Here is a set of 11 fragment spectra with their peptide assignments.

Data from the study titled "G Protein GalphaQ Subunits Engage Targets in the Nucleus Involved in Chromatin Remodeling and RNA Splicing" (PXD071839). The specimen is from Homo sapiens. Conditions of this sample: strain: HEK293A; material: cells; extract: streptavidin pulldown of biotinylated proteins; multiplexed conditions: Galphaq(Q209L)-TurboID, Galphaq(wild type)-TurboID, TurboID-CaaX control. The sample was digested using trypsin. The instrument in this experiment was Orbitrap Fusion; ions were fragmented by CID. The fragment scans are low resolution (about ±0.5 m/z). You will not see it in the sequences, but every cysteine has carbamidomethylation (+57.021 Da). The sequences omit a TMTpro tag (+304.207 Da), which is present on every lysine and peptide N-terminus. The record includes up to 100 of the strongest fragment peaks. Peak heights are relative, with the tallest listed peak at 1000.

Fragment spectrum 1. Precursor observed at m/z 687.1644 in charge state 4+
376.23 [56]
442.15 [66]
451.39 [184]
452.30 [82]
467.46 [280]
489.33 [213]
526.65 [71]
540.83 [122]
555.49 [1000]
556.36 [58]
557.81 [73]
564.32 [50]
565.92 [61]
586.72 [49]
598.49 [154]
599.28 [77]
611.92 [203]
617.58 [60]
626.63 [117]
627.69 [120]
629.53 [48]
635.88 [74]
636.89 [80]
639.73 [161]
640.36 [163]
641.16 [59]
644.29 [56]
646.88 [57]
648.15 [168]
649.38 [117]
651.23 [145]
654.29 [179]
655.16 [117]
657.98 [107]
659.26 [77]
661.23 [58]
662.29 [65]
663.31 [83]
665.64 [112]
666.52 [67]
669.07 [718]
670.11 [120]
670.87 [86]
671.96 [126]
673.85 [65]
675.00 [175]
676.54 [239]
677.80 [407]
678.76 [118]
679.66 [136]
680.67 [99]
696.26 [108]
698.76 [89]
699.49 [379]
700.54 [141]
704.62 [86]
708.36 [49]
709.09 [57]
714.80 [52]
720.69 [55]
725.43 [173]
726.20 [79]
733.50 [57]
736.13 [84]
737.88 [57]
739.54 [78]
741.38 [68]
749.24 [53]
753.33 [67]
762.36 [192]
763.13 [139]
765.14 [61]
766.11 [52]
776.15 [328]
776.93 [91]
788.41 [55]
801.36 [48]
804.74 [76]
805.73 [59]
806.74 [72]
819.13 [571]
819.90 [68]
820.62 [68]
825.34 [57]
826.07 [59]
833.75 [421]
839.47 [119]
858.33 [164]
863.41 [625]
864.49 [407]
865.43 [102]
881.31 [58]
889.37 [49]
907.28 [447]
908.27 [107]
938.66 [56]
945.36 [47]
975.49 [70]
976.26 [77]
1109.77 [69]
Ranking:
* ALPLPHFDTINLPEKK (99%)
Bond coverage: 11 of 15
Neutral mass: 2744.628 Da
Identified fragments: 376.23 b1, 451.39 y1, 467.46 b6 2+, 489.33 b2, 540.83 b7 2+, 555.49 y4 2+, 598.49 b8 2+, 611.92 y5 2+, 669.07 y6 2+, 699.49 b4, 700.54 b4 isotope, 725.43 y7 2+, 762.36 b11 2+, 776.15 y8 2+, 819.13 b12 2+, 833.75 y9 2+, 907.28 y10 2+, 1109.77 y4

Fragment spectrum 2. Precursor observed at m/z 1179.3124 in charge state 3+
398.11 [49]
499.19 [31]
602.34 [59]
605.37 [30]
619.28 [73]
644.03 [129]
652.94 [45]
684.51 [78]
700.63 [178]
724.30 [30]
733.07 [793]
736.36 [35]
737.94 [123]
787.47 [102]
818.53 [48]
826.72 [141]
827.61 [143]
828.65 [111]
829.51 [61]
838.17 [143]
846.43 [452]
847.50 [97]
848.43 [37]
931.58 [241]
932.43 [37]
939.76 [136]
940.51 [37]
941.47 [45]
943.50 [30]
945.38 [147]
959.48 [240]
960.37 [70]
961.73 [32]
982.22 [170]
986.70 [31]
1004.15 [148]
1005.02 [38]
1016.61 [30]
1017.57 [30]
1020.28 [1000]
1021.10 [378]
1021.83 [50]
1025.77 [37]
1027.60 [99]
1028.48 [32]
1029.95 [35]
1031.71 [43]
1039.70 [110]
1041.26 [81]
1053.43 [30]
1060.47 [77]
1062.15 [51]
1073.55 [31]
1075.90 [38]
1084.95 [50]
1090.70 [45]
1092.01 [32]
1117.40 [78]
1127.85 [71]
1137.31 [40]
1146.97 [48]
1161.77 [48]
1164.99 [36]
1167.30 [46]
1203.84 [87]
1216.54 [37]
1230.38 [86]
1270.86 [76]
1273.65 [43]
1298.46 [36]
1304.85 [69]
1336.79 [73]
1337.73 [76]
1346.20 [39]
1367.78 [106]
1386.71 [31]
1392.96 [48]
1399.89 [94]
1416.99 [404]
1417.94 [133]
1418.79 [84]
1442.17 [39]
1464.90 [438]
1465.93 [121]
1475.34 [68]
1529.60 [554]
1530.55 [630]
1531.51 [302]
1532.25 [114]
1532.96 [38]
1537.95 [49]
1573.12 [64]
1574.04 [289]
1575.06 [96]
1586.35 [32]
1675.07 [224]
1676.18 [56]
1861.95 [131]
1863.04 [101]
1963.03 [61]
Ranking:
* LLTDTLELTLGVTPEGNPPPTLLPSQETER (99%)
Bond coverage: 13 of 29
Neutral mass: 3534.915 Da
Identified fragments: 684.51 y12 2+, 733.07 y13 2+, 818.53 y15 2+, 838.17 b13 2+, 846.43 y7, 847.50 y7 isotope, 931.58 y17 2+, 941.47 y8-H2O, 959.48 y8, 960.37 y8 isotope, 961.73 b6, 982.22 y18 2+, 1027.60 b17-H2O 2+, 1031.71 y19 2+, 1090.70 b7, 1167.30 y22 2+, 1203.84 b8, 1270.86 y11, 1304.85 b9, 1367.78 y12, 1399.89 b10-H2O, 1464.90 y13, 1465.93 y13 isotope, 1574.04 b12, 1575.06 b12 isotope, 1675.07 b13, 1676.18 b13 isotope, 1861.95 y17, 1863.04 y17 isotope, 1963.03 y18

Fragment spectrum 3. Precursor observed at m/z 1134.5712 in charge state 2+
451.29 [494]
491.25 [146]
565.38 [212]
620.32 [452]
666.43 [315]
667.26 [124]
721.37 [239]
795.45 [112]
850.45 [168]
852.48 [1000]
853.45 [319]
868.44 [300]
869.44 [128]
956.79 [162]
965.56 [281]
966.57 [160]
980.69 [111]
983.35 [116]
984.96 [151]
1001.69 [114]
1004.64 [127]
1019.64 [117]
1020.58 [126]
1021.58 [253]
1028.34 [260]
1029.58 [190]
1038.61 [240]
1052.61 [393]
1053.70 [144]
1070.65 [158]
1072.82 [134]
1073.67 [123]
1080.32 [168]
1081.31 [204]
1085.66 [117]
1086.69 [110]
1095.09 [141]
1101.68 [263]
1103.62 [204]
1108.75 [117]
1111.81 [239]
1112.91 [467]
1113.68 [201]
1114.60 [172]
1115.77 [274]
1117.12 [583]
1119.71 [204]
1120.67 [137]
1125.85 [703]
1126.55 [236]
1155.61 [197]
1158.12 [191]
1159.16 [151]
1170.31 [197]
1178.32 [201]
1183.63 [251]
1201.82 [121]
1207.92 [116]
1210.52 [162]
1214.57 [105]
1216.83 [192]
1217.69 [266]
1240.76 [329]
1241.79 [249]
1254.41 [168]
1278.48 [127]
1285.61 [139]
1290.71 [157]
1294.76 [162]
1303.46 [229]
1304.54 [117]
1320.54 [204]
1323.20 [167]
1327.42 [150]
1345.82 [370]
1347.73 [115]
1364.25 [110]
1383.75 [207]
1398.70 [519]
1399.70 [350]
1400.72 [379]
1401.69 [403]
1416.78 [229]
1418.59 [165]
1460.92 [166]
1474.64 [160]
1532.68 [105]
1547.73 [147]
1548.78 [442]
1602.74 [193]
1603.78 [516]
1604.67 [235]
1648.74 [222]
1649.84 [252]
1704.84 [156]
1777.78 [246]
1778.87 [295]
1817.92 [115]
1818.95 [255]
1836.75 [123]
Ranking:
* WETFCTSSLGETNK (99%)
Bond coverage: 12 of 13
Neutral mass: 2267.128 Da
Identified fragments: 451.29 y1, 491.25 b1, 565.38 y2, 620.32 b2, 666.43 y3, 667.26 y3 isotope, 721.37 b3, 795.45 y4, 850.45 b4-H2O, 852.48 y5, 853.45 y5 isotope, 868.44 b4, 869.44 b4 isotope, 965.56 y6, 966.57 y6 isotope, 1028.34 b5, 1052.61 y7, 1053.70 y7 isotope, 1125.85 p-H2O 2+, 1240.76 y9, 1241.79 y9 isotope, 1285.61 b8-H2O, 1398.70 b9-H2O, 1399.70 b9-H2O isotope, 1400.72 y10, 1401.69 y10 isotope, 1416.78 b9, 1547.73 y11, 1602.74 b11, 1648.74 y12, 1649.84 y12 isotope, 1777.78 y13, 1778.87 y13 isotope, 1817.92 b13

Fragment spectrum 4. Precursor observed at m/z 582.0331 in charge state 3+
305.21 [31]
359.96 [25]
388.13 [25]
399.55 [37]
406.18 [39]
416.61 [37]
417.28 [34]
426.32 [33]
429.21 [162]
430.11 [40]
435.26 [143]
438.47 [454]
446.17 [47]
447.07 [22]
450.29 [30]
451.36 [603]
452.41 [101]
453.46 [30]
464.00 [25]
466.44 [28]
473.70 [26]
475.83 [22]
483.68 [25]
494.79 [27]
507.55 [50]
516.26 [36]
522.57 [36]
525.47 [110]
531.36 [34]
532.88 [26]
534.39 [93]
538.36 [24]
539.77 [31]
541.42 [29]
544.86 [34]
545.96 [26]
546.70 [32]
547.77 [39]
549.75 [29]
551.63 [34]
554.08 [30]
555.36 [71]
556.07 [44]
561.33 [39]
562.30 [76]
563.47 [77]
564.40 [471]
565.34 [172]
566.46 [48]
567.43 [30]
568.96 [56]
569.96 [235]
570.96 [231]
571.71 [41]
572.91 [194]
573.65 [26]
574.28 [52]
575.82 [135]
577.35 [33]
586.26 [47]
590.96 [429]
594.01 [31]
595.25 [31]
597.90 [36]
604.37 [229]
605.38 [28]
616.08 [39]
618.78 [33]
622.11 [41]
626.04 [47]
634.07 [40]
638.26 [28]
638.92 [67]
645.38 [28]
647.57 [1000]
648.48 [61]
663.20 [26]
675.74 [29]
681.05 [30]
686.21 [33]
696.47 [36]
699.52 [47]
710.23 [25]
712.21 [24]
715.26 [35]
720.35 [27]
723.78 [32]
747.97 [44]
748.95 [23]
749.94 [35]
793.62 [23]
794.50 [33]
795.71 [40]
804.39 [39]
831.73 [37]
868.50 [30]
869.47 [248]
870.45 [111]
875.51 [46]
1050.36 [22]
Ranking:
* TPTPPAPTLLK (99%)
Bond coverage: 6 of 10
Neutral mass: 1743.077 Da
Identified fragments: 406.18 b1, 429.21 y5-H2O 2+, 435.26 b6 2+, 438.47 y5 2+, 451.36 y1, 452.41 y1 isotope, 525.47 b8-H2O 2+, 534.39 b8 2+, 564.40 y2, 565.34 y2 isotope, 590.96 b9 2+, 604.37 b3, 605.38 b3 isotope, 647.57 b10 2+, 869.47 b6, 870.45 b6 isotope, 875.51 y5

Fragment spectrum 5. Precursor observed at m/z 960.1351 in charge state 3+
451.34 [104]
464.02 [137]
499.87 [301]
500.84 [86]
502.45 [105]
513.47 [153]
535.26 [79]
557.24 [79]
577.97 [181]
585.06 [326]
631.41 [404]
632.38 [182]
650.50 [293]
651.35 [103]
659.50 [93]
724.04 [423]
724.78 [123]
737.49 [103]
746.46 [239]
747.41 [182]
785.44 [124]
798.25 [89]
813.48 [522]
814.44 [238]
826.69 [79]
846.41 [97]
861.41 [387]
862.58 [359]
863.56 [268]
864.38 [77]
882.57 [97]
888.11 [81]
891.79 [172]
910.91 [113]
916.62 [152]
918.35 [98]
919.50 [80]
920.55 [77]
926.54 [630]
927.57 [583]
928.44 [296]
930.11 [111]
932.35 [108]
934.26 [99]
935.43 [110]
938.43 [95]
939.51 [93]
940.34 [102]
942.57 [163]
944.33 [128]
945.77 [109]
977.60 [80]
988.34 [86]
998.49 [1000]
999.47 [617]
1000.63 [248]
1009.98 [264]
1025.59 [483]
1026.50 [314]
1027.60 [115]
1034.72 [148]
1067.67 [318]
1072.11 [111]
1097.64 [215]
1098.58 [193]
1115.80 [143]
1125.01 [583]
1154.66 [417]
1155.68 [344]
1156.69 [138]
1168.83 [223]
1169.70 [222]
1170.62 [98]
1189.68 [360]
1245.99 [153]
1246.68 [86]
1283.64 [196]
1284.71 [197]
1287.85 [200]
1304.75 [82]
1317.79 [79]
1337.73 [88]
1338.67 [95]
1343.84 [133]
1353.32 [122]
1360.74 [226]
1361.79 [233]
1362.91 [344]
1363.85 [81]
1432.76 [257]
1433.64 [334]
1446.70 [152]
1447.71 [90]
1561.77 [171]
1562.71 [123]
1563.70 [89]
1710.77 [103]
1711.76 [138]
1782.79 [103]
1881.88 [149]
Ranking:
* MVDYIVEYDYDAVHDDELTIR (99%)
Bond coverage: 15 of 20
Neutral mass: 2877.383 Da
Identified fragments: 499.87 y8 2+, 502.45 y4, 535.26 b2, 585.06 y10 2+, 631.41 y5, 724.04 y12 2+, 746.46 y6, 785.44 a4, 813.48 b4, 814.44 b4 isotope, 861.41 y7, 882.57 b12-H2O 2+, 891.79 b12 2+, 926.54 b5, 998.49 y8, 999.47 y8 isotope, 1009.98 b14 2+, 1025.59 b6, 1026.50 b6 isotope, 1097.64 y9, 1154.66 b7, 1155.68 b7 isotope, 1283.64 y11, 1284.71 y11 isotope, 1317.79 b8, 1343.84 b20-H2O 2+, 1432.76 b9, 1446.70 y12, 1447.71 y12 isotope, 1561.77 y13, 1562.71 y13 isotope, 1710.77 b11

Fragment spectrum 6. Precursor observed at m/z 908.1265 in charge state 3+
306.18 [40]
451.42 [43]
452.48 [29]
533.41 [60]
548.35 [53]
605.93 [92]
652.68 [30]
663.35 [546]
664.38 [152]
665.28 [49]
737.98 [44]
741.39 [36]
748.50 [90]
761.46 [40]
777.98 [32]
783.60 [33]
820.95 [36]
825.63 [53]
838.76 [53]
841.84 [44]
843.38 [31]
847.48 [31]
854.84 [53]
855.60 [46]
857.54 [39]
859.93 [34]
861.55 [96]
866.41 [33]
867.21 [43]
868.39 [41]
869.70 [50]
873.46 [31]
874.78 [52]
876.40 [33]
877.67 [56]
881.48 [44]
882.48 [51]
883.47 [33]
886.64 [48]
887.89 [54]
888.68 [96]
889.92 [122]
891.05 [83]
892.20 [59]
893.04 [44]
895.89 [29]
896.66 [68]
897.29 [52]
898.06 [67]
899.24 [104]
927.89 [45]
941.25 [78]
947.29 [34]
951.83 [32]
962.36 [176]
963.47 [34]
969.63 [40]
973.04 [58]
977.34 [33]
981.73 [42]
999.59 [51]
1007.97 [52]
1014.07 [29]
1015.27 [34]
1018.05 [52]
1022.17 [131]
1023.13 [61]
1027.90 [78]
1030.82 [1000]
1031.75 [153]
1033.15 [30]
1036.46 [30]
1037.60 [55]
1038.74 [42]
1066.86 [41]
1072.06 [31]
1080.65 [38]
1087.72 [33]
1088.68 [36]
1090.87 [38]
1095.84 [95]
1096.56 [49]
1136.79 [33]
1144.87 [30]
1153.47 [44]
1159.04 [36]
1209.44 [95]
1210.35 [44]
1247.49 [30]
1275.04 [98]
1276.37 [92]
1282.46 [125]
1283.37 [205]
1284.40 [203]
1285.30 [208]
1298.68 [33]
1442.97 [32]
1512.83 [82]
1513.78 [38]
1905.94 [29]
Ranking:
* LDNNFEVNFDKDPMEMR (99%)
Bond coverage: 7 of 16
Neutral mass: 2721.358 Da
Identified fragments: 306.18 y2, 533.41 b2, 605.93 y7 2+ or y12 3+, 663.35 y5, 664.38 y5 isotope, 761.46 b4, 843.38 y11 2+, 899.24 y12-H2O 2+, 981.73 y13 2+, 1030.82 b12 2+, 1037.60 b6, 1095.84 y15 2+, 1209.44 b15 2+, 1275.04 b16 2+, 1512.83 b10, 1513.78 b10 isotope

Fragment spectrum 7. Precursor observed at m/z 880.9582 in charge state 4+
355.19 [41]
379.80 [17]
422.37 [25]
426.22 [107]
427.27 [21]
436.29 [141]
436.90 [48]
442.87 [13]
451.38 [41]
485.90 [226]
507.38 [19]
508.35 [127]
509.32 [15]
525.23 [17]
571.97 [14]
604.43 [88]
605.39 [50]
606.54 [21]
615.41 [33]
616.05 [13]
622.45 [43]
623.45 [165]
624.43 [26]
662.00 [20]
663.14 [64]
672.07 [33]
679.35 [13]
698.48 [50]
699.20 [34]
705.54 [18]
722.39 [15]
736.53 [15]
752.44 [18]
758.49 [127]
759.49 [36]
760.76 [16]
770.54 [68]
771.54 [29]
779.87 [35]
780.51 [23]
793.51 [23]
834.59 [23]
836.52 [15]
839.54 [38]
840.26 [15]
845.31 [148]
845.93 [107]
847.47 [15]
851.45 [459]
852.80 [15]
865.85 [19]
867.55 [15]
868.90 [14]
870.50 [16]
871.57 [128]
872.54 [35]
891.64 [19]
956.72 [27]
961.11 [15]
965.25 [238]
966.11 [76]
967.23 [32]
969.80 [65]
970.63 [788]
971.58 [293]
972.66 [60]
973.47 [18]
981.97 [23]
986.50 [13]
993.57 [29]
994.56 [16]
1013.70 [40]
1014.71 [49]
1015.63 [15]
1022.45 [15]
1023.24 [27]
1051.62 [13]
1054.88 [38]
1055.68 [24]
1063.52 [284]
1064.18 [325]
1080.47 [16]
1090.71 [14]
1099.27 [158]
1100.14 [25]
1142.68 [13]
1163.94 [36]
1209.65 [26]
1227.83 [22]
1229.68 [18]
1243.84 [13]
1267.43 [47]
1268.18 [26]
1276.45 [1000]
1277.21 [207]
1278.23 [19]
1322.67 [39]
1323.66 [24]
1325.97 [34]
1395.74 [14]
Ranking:
* SPDPGIVPQEAPVGNSLSELSEENFDGK (99%)
Bond coverage: 14 of 27
Neutral mass: 3519.804 Da
Identified fragments: 436.29 b6 2+, 451.38 y1, 485.90 b7 2+, 508.35 y2, 509.32 y2 isotope, 604.43 b3, 615.41 y8 2+, 623.45 y3, 624.43 y3 isotope, 758.49 b5, 759.49 b5 isotope, 770.54 y4, 771.54 y4 isotope, 871.57 b6, 872.54 b6 isotope, 965.25 y15 2+, 970.63 b7, 971.58 b7 isotope, 1013.70 y6, 1063.52 y17 2+, 1099.27 y18 2+, 1227.83 y20 2+, 1276.45 y21 2+, 1325.97 y22 2+

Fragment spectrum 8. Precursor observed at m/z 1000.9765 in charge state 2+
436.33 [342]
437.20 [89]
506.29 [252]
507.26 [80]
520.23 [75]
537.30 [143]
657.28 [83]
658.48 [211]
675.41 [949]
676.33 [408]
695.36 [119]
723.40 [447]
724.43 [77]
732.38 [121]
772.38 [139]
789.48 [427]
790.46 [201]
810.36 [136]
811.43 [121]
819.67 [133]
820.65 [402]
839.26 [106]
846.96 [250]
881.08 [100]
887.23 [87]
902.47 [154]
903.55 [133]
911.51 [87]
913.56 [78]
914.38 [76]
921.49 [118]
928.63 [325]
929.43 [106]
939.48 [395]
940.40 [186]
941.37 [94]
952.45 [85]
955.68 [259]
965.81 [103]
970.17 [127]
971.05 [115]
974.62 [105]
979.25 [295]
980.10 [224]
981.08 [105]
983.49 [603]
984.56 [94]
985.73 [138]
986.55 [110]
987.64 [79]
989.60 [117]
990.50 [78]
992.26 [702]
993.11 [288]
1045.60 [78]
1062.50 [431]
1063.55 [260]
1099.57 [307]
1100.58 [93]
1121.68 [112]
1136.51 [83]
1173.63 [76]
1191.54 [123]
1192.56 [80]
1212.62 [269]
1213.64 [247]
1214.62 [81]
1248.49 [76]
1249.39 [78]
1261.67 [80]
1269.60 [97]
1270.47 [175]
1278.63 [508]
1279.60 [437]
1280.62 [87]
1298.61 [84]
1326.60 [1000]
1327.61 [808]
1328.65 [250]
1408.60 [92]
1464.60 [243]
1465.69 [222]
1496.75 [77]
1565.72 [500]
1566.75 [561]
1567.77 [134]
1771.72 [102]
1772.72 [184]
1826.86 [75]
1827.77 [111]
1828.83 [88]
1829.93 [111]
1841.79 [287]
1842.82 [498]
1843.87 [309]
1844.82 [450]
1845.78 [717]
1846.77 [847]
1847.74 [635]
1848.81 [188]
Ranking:
* MTGESECLNPSTQSR (99%)
Bond coverage: 9 of 14
Neutral mass: 1999.938 Da
Identified fragments: 436.33 b1, 437.20 b1 isotope, 520.23 b2-NH3, 537.30 b2, 675.41 y6, 676.33 y6 isotope, 695.36 a4 or y12-H2O 2+, 723.40 b4, 724.43 b4 isotope, 772.38 y7-NH3, 789.48 y7, 790.46 y7 isotope, 810.36 b5, 902.47 y8, 911.51 a6, 921.49 b6-H2O, 939.48 b6, 940.40 b6 isotope, 992.26 p-H2O 2+, 1045.60 y9-NH3, 1062.50 y9, 1063.55 y9 isotope, 1099.57 b7, 1100.58 b7 isotope, 1173.63 y10-H2O, 1191.54 y10, 1192.56 y10 isotope, 1212.62 b8, 1213.64 b8 isotope, 1261.67 y11-NH3, 1278.63 y11, 1279.60 y11 isotope, 1298.61 a9, 1326.60 b9, 1327.61 b9 isotope, 1464.60 y13, 1465.69 y13 isotope, 1565.72 y14, 1566.75 y14 isotope, 1826.86 b14

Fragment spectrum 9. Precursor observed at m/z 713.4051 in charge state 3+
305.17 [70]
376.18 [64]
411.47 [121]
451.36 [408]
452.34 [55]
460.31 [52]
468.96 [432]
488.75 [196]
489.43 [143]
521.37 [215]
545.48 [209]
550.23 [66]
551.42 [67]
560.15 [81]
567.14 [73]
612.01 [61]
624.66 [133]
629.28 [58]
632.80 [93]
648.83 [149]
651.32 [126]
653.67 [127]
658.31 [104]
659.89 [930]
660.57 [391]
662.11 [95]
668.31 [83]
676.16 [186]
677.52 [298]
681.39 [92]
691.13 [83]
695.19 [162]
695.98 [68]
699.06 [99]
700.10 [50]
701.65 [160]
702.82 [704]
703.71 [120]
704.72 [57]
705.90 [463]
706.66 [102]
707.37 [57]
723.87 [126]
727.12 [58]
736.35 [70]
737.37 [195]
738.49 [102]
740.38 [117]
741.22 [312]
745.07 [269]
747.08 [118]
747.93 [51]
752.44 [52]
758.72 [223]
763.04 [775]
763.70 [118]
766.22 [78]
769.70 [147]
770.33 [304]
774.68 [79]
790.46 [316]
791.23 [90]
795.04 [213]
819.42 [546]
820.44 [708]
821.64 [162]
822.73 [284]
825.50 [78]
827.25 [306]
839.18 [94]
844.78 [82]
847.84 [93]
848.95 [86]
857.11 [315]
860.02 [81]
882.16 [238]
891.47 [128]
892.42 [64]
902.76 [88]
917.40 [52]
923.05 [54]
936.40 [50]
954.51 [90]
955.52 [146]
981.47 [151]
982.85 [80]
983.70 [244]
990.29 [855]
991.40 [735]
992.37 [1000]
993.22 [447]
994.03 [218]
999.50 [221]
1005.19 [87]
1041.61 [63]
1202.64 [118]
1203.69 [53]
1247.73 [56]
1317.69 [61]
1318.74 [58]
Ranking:
* ASLEDAPVDDLTRK (95%)
Bond coverage: 6 of 13
Neutral mass: 2137.193 Da
Identified fragments: 376.18 b1, 451.36 y1, 452.34 y1 isotope, 468.96 y5 2+, 624.66 y8 2+, 820.44 b5, 844.78 b13 2+, 882.16 y13 2+, 891.47 b6, 892.42 b6 isotope, 1202.64 b9, 1203.69 b9 isotope, 1247.73 y8, 1317.69 b10

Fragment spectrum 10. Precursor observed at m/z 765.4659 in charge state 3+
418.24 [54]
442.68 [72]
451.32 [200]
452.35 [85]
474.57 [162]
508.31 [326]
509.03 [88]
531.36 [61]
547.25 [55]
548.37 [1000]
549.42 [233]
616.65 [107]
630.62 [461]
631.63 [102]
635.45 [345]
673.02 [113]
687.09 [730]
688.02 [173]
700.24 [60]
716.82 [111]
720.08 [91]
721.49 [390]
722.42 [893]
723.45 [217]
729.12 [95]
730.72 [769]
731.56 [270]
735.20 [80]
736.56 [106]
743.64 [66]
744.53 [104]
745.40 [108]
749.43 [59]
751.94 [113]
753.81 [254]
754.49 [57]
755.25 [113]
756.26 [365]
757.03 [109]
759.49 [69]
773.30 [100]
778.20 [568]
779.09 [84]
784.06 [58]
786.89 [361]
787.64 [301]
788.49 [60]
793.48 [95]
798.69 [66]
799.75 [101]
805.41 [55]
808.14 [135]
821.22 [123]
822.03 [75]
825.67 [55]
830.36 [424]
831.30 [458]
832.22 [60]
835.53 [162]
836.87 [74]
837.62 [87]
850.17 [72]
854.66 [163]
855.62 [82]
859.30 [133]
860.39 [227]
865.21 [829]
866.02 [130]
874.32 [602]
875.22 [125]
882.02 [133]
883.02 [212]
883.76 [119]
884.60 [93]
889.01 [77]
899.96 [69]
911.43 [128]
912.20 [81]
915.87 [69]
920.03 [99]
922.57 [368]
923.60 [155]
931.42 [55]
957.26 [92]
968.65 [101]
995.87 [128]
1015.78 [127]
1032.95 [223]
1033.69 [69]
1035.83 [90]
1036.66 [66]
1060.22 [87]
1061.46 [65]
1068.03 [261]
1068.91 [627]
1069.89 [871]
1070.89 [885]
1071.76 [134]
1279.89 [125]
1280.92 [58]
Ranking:
* FKMPFLSISSPK (99%)
Bond coverage: 8 of 11
Neutral mass: 2293.376 Da
Identified fragments: 418.24 y5 2+, 451.32 y1, 508.31 b3 2+, 531.36 y2-NH3, 548.37 y2, 549.42 y2 isotope, 630.62 b5 2+, 635.45 y3, 687.09 b6 2+, 722.42 y4, 723.45 y4 isotope, 730.72 b7 2+, 778.20 b8-H2O 2+, 786.89 b8 2+, 830.36 b9 2+, 835.53 y5, 865.21 b10-H2O 2+, 874.32 b10 2+, 922.57 y6 or b11 2+, 1015.78 b3, 1035.83 y7, 1036.66 y7 isotope, 1279.89 y9, 1280.92 y9 isotope

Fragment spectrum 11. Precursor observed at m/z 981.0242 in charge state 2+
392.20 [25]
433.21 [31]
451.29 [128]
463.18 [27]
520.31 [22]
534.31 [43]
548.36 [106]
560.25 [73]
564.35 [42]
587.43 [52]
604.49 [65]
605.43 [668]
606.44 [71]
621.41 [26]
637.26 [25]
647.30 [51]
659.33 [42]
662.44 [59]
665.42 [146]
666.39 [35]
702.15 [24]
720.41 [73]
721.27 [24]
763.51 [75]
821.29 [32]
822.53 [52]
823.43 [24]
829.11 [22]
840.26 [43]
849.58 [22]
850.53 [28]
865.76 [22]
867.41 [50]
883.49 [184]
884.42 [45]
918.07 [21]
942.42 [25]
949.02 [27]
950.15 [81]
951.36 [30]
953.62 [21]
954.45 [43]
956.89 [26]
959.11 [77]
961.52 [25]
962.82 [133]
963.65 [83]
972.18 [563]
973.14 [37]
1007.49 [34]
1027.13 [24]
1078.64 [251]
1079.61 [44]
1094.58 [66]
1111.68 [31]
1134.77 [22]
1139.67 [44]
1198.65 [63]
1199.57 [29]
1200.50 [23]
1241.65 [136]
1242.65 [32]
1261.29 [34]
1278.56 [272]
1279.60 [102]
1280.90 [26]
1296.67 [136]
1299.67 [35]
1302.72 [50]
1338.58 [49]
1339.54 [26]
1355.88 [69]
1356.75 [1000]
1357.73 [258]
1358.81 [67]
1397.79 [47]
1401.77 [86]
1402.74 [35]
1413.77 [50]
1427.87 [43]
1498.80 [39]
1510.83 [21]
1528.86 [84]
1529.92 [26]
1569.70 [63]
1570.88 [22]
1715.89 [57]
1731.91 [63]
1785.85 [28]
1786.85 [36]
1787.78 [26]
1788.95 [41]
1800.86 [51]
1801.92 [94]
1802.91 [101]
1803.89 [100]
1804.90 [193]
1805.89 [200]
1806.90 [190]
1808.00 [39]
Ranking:
* QTQTSEVYDGPK (99%)
Bond coverage: 10 of 11
Neutral mass: 1960.034 Da
Identified fragments: 433.21 b1, 451.29 y1, 534.31 b2, 548.36 y2, 587.43 y3-H2O, 605.43 y3, 606.44 y3 isotope, 662.44 b3, 720.41 y4, 721.27 y4 isotope, 763.51 b4, 822.53 a5, 850.53 b5, 883.49 y5, 884.42 y5 isotope, 961.52 b6-H2O, 972.18 p-H2O 2+, 1078.64 b7, 1079.61 b7 isotope, 1094.58 y7-NH3, 1111.68 y7, 1198.65 y8, 1199.57 y8 isotope, 1241.65 b8, 1242.65 b8 isotope, 1299.67 y9, 1338.58 b9-H2O, 1339.54 b9-H2O isotope, 1356.75 b9, 1357.73 b9 isotope, 1413.77 b10, 1427.87 y10, 1528.86 y11, 1529.92 y11 isotope